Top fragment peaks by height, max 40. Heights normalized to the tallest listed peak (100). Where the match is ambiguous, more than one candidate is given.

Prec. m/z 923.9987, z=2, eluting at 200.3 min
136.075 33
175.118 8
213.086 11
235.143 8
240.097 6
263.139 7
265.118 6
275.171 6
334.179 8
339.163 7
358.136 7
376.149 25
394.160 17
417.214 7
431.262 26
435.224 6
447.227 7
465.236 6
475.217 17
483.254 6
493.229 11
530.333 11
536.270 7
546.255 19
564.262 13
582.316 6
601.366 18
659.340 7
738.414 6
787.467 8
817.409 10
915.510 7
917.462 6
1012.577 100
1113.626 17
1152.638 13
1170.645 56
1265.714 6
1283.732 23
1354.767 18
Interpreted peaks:
y2	275.171
y4	431.262
y5	530.333
y6	601.366
y8	787.467
y11	1012.577
y12	1113.626
y13	1170.645
y14	1283.732
y15	1354.767
b3	394.160
b4	493.229
b5	564.262
y13-H2O	1152.638
y14-H2O	1265.714
b2-H2O	213.086
b3-H2O	376.149
b4-H2O	475.217
b5-H2O	546.255
b6-H2O	659.340
b8-H2O	817.409
a4	465.236
a5	536.270
int(YV-CO)	235.143
int(YV)	263.139
int(TY)	265.118
int(TYVA)	435.224
int(PGASVA)	483.254
immonium Y	136.075
Likeliest peptide: ETYVALGTPGASVAVGVQK [0.99]
Formula: C82H135N21O27; Precursor error: -0.4 ppm; Explained intensity: 87%; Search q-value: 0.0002; Measured neutral mass: 1845.983 Da; Residues whose order the peaks leave open: E1-Y3, P9-A11, S12-V13, G16-V17, Q18-K19

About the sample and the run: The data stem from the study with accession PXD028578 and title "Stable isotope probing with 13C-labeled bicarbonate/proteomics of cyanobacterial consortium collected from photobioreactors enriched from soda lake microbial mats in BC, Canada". Sample source (organism): Phormidium sp. OSCR. Recorded for this sample: material: cell pellet; treatment: 13C-bicarbonate (2% 13C); setting: stirred photobioreactor, 16:8 h light:dark. Digested with trypsin. Run on Q Exactive, fragmented with HCD.